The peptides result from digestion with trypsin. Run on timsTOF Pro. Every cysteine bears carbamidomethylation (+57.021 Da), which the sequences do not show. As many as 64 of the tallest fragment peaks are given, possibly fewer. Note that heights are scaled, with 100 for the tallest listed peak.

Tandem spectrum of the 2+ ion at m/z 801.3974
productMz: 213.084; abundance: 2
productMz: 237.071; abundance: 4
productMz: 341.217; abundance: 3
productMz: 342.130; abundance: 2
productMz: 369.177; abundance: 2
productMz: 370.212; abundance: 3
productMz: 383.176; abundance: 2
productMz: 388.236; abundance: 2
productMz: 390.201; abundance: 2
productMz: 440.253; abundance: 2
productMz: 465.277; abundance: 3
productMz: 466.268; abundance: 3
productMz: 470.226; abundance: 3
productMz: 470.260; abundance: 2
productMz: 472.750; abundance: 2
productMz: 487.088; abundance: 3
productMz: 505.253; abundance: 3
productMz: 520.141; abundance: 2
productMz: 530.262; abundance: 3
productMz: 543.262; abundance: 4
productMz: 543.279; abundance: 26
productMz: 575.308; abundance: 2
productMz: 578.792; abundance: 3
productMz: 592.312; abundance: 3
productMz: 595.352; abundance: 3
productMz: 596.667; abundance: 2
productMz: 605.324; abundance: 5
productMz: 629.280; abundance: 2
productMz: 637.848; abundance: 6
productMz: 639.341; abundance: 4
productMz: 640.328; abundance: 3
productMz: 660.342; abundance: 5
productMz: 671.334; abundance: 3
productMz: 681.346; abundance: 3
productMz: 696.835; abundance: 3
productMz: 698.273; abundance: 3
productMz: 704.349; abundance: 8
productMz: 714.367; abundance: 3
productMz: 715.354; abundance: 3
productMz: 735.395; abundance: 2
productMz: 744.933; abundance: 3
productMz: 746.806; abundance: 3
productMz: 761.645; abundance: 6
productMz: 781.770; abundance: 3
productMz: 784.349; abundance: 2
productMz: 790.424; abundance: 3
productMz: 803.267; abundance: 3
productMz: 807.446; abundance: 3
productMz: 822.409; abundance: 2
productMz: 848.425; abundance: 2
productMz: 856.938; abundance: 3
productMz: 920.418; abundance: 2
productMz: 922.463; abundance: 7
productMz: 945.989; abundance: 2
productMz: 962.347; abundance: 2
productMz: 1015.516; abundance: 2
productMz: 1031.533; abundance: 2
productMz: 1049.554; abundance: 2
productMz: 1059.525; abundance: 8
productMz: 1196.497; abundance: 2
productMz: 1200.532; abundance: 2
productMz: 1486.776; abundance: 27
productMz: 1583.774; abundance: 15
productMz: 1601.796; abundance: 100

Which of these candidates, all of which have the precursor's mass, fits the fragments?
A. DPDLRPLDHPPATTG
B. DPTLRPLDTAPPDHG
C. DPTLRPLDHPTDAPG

Answer: A (DPDLRPLDHPPATTG).

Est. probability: 99%
Fragment ions: 213.084 -> b2, 530.262 -> b9^2, 543.279 -> y6, 578.792 -> b10^2, 637.848 -> y12^2, 704.349 -> b13-18^2, 790.424 -> b7-17, 807.446 -> b7, 922.463 -> b8, 1031.533 -> a9, 1059.525 -> b9, 1486.776 -> y14, 1601.796 -> precursor